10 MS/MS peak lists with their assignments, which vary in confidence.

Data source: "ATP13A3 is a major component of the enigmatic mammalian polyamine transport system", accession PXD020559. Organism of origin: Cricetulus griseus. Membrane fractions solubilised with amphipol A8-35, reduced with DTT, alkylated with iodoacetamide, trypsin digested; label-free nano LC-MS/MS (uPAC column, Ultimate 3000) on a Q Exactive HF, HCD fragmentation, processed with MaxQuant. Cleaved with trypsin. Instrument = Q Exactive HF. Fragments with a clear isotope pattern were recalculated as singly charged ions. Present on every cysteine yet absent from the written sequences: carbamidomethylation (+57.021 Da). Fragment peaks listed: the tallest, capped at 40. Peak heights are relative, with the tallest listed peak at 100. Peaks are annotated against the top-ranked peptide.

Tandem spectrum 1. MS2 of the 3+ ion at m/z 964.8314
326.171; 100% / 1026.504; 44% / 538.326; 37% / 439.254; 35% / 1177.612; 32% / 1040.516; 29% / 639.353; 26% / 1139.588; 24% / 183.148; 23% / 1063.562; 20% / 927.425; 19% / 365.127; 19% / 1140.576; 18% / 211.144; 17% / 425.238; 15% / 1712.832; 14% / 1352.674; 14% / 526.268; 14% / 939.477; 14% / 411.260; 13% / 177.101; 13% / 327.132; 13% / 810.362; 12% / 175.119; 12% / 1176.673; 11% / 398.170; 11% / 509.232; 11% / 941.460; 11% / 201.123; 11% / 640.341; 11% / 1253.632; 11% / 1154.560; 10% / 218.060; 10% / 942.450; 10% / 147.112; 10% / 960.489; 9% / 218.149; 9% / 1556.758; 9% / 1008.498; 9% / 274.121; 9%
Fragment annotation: nothing assigned
ID: unidentified

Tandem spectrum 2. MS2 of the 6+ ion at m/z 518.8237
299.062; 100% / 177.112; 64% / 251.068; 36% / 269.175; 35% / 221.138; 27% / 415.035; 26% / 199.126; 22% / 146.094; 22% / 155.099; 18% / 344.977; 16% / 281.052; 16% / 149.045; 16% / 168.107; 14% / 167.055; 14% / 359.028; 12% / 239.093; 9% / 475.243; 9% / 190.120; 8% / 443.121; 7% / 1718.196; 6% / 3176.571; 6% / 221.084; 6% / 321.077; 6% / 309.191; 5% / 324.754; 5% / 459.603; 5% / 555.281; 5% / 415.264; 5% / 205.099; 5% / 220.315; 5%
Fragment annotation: nothing assigned
ID: unassigned

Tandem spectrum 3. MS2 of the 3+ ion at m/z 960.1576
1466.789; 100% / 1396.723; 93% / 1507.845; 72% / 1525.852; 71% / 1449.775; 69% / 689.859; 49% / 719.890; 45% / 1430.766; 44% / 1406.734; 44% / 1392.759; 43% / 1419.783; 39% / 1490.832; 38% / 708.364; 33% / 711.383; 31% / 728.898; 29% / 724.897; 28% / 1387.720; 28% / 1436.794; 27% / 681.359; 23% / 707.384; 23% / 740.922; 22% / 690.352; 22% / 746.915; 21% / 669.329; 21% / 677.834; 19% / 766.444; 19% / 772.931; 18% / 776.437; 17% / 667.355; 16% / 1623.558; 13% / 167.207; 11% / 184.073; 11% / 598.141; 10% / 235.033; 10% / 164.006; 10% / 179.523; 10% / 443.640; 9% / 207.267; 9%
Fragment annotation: nothing assigned
ID: no peptide assigned

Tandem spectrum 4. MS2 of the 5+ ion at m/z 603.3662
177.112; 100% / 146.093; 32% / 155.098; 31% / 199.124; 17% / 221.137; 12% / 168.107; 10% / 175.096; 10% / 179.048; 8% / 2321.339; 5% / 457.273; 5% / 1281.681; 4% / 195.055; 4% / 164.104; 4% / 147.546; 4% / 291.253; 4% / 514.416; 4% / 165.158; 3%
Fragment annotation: nothing assigned
ID: no peptide assigned

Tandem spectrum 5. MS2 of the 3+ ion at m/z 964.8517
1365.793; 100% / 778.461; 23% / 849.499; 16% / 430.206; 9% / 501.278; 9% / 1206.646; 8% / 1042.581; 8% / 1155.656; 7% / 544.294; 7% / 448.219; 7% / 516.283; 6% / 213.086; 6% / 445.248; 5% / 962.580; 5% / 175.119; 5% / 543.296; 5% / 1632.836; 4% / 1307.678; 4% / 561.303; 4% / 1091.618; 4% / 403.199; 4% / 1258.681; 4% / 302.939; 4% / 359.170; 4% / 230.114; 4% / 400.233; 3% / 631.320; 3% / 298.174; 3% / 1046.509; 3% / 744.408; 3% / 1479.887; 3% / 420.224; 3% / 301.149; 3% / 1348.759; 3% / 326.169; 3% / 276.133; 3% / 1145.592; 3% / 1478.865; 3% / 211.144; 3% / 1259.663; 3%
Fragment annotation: nothing assigned
ID: no peptide assigned

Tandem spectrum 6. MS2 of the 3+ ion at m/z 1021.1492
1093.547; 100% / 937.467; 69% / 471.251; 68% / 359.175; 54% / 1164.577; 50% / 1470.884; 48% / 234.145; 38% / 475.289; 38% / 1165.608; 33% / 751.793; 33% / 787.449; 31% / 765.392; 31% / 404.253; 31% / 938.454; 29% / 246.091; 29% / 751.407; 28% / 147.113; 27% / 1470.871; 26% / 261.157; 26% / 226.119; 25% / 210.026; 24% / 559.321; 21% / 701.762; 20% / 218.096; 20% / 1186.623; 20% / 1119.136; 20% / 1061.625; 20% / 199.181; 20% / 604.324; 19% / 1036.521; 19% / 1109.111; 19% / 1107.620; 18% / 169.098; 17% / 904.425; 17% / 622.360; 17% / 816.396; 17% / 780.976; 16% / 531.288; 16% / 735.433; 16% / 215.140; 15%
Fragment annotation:
  147.11 y1
  218.10 a2
  234.15 y2
  246.09 b2
  359.18 b3
  475.29 y4
  622.36 y5
ID: MNITTRMNNYTGQSDFTLM(ox)GFFIQSK (possible, 45%); alternatively MNITTRM(ox)NNYTGQSDFTLMGFFIQSK (unlikely, 15%); alternatively something else (possible, 40%)
The site of the modification is ambiguous.

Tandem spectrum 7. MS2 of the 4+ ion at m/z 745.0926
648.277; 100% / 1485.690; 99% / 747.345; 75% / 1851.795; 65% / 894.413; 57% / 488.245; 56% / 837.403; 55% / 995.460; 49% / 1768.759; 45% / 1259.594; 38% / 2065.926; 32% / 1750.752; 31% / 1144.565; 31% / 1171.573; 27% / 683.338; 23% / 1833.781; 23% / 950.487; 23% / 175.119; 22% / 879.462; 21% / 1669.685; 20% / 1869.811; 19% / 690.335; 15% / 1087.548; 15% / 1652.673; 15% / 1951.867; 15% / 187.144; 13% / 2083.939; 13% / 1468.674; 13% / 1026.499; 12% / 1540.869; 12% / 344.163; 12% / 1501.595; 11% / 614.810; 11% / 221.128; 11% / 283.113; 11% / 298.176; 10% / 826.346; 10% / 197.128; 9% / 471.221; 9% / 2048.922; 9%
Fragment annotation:
  175.12 y1
  471.22 y4-17
  488.25 y4
  648.28 y5
  747.35 y6
  826.35 b15-18^2
  894.41 y7
  995.46 y8
  1501.60 b13
  1652.67 b15-17
  1669.69 b15
  1750.75 b16-18
  1768.76 b16
  1851.80 b17-18
  1869.81 b17
  2065.93 b19-18
  2083.94 b19
ID: EEAEKPDFCNGHSPAVTITFVCPSER (probable, 90%)

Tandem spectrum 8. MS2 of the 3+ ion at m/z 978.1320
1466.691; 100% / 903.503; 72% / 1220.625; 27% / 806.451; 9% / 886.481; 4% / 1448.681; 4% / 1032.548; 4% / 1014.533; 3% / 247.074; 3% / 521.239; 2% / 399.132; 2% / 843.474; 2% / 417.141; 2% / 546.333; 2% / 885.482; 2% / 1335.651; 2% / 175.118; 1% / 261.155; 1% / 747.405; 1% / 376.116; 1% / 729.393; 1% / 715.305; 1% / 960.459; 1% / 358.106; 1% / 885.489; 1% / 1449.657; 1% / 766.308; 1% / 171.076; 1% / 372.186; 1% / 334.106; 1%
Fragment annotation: nothing assigned
ID: none found

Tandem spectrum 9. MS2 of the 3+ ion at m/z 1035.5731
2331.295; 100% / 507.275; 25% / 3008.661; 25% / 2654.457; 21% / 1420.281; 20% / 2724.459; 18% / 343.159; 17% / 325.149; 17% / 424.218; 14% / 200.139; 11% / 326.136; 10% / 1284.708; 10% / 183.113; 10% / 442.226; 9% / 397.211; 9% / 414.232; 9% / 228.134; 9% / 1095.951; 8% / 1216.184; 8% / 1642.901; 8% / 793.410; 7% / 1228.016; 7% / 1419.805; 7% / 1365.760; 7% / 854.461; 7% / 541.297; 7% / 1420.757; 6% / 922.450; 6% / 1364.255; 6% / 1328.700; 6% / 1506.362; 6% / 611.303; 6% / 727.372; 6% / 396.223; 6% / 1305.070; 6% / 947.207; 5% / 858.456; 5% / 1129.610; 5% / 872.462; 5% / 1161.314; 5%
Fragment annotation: nothing assigned
ID: not identified

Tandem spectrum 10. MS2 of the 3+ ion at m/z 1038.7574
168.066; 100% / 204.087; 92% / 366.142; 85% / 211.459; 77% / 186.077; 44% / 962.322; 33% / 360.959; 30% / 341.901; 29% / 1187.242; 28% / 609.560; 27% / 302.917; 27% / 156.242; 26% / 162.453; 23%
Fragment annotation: nothing assigned
ID: unidentified